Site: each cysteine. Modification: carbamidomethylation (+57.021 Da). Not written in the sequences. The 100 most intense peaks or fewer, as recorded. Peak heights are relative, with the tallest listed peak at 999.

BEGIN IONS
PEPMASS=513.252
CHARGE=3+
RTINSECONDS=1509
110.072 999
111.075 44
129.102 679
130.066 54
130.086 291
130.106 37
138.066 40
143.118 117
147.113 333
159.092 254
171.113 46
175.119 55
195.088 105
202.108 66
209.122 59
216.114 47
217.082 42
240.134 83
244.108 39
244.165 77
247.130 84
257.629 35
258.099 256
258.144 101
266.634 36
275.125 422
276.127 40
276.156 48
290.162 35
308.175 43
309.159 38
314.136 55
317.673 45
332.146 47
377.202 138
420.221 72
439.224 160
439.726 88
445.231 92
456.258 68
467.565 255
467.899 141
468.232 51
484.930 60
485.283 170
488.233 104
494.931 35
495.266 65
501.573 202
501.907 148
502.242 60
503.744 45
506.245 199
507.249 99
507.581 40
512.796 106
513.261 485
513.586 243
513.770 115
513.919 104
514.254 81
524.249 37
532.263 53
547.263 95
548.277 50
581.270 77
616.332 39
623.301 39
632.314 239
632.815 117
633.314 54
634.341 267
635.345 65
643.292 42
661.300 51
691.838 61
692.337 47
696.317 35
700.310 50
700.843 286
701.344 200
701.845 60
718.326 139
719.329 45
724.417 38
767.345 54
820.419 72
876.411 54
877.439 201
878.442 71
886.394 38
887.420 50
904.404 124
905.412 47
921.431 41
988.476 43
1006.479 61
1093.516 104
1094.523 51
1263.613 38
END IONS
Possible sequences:
  HHGLSEGWKETEK	99%
PTMs: none
Elemental formula: C67H100N20O22
Calculated monoisotopic mass: 1536.7321 Da
Intensity explained: 73%
Bond coverage: 12 of 12
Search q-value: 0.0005
Organism: Homo sapiens
Measured neutral mass: 1536.734 Da
Cleavage: one end was not made by the enzyme
Residues the ladder does not order: none
Assigned peaks:
110.072,imm H
111.075,imm H isotope
129.102,y1-H2O
130.066,y2-NH3++
130.086,y1-NH3
130.106,y1-H2O isotope
138.066,b2++
143.118,internal GL-CO
147.113,y1
159.092,imm W
171.113,internal GL
195.088,internal HG
216.114,internal GW-CO
217.082,internal SE
244.108,internal GW
247.130,a2
257.629,b5-H2O++
258.144,y2-H2O
266.634,b5++
275.125,b2
276.127,b2 isotope
276.156,y2
309.159,y5-NH3++
314.136,b3-H2O
317.673,y5++
332.146,b3
377.202,y3
439.224,y7++
439.726,y7++ isotope
445.231,b4
467.565,y12+++
467.899,y12+++ isotope
468.232,y12+++ 2nd isotope
488.233,y4-H2O
503.744,y8++
506.245,y4
507.249,y4 isotope
532.263,b5
547.263,y9++
581.270,b10++
616.332,y5-H2O
632.314,y11++
632.815,y11++ isotope
633.314,a6
634.341,y5
635.345,y5 isotope
643.292,b6-H2O
661.300,b6
691.838,y12-H2O++
692.337,y12-H2O++ isotope
696.317,b12++
700.310,b7-H2O
700.843,y12++
701.344,y12++ isotope
701.845,y12++ 2nd isotope
718.326,b7
719.329,b7 isotope
820.419,y6
876.411,a8
877.439,y7
878.442,y7 isotope
886.394,b8-H2O
904.404,b8
905.412,b8 isotope
988.476,y8-H2O
1006.479,y8
1093.516,y9
1094.523,y9 isotope
1263.613,y11

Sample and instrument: Species of origin: Homo sapiens. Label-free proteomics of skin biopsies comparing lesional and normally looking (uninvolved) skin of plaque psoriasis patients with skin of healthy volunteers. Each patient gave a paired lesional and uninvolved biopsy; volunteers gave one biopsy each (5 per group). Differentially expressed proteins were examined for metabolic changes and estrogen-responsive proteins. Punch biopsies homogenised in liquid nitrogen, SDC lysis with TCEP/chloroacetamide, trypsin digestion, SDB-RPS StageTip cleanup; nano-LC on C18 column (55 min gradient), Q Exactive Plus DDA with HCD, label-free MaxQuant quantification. Conditions of this sample: material: healthy skin; clinical group: healthy volunteer. The proteins had been digested by trypsin. MS2 fragmentation method: HCD.